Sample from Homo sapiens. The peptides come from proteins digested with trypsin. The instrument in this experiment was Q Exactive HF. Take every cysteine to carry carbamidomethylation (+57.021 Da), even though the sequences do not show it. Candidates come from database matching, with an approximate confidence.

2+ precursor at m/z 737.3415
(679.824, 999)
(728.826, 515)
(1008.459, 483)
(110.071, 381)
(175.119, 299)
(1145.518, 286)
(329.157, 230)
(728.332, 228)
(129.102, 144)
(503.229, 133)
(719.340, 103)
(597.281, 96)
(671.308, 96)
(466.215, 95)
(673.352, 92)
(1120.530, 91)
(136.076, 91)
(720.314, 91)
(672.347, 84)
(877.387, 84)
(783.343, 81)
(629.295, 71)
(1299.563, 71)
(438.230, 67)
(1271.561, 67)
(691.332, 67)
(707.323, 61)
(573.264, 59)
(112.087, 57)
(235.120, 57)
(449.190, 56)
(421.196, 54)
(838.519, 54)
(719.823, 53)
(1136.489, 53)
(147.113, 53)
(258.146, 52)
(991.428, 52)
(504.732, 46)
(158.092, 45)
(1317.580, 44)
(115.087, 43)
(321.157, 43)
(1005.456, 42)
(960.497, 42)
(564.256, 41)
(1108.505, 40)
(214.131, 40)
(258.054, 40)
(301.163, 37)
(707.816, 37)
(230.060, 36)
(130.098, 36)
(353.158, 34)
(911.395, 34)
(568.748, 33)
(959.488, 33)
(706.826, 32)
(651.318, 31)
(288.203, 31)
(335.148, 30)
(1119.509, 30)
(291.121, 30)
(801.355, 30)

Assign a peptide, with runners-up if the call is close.
DGRHPQGEQMYR, very likely

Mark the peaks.
y1 +R = 175.119, y4 +QMY = 597.281, y6 +GE = 783.343, y7 +Q = 911.395, y8 +P = 1008.459, y8++ = 504.732, y9 +H = 1145.518, y9++ = 573.264, y10++ +R = 651.318, y11++ +G = 679.824, b3 +DGR = 329.157, b4 +H = 466.215, b6 +PQ = 691.332, b8 +GE = 877.387, b9 +Q = 1005.456, b9++ = 503.229, b10 +M = 1136.489, b10++ = 568.748, b11 +Y = 1299.563, y1-NH3 = 158.092, y2-NH3 = 321.157, y8-NH3 = 991.428, y9-H2O++ = 564.256, y11-NH3++ = 671.308, b4-NH3 = 449.190, a3 = 301.163, a11 = 1271.561, parent-H2O++ = 728.332, parent-NH3++ = 728.826, internal-GR = 214.131, internal-HP = 235.120, imm. H = 110.071, imm. R-NH3 = 112.087, imm. Y = 136.076